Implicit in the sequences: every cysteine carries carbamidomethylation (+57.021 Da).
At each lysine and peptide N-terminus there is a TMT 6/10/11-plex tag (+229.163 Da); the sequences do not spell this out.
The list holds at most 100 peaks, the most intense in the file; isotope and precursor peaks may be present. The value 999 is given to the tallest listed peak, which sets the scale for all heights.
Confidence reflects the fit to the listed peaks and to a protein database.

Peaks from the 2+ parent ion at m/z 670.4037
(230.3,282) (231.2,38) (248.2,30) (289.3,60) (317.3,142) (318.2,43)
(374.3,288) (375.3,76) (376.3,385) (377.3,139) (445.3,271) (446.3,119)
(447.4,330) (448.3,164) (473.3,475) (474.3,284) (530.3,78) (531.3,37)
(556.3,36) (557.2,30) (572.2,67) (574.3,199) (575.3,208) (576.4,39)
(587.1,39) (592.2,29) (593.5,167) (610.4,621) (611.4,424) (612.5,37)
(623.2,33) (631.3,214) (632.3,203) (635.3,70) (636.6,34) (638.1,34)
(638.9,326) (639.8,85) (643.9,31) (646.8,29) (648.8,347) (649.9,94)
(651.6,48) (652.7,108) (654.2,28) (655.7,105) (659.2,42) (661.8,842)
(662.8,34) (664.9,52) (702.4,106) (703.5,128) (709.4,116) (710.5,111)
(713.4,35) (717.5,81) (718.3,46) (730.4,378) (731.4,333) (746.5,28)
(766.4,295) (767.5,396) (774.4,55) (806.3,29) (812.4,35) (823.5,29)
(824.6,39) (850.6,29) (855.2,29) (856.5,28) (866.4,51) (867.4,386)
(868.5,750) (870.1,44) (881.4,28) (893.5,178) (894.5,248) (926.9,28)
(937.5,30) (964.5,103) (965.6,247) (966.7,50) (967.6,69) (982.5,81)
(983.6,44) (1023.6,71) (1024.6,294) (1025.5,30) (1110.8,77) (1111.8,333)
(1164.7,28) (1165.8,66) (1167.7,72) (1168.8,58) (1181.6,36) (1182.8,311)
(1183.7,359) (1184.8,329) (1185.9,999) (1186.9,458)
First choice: SGVTGVYAK [firm]
Chemical formula: C55[13C]8H104N12[15N]2O17; Precursor mass error: +1.2 ppm; Explained intensity: 36%; From protein: phosphoglucomutase (alpha-D-glucose-1,6-bisphosphate-dependent) (PAPYR_7324, A0ABQ8UIK5); Position in protein: 218-226; Organism: Paratrimastix pyriformis; Peptide ends: one end was not made by the enzyme
Explained peaks: [(376.3, "y1"), (447.4, "y2"), (610.4, "y3"), (709.4, "y4"), (766.4, "y5"), (867.4, "y6"), (1023.6, "y8"), (317.3, "b1"), (374.3, "b2"), (473.3, "b3"), (574.3, "b4"), (631.3, "b5"), (730.4, "b6"), (893.5, "b7"), (964.5, "b8"), (593.5, "y3-NH3"), (850.6, "y6-NH3"), (556.3, "b4-H2O"), (289.3, "a1"), (445.3, "a3"), (661.8, "precursor-H2O(2+)"), (375.3, "b2 isotope"), (377.3, "y1 isotope")]

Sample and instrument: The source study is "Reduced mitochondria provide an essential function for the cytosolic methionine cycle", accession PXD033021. The sample is from Paratrimastix pyriformis. The sample: material: cells; tmt channels: differential centrifugation subcellular fractions (LOPIT). Digestion enzyme: trypsin. MS instrument: Orbitrap Fusion | fragmentation: CID. Expect fragment mass errors of up to 0.5 m/z.